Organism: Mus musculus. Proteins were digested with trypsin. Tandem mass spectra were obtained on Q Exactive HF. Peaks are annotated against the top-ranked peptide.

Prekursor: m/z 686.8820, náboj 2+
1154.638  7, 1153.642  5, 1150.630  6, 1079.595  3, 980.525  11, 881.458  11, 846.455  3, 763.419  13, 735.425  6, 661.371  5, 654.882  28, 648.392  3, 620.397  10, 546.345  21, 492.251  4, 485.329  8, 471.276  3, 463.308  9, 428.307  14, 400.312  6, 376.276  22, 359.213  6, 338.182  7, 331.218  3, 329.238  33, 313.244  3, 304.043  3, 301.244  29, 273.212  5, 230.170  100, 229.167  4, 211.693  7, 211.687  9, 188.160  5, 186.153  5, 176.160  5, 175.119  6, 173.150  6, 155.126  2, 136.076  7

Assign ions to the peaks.
376.28: y1
463.31: y2
329.24: b1
428.31: b2
485.33: b3
648.39: b4
763.42: b5
546.35: y3-CH4SO
661.37: y4-CH4SO
881.46: y6-CH4SO
980.53: y7-CH4SO
846.46: b6-CH4SO
301.24: a1
400.31: a2
620.40: a4
735.43: a5
654.88: precursor-CH4SO^2
136.08: imm. Y
230.17: cleaved tag

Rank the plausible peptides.
[TMT6plex]-VVGYDM[Oxidation]SK[TMT6plex] [0.99]

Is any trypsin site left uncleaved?
None present.

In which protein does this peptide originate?
Sterol carrier protein 2 (Scp2, P32020), residues 275 to 282.

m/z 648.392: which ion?
The annotation at m/z 648.392 is b4, which stands for the first 4 residues (VVGY), charge 1+.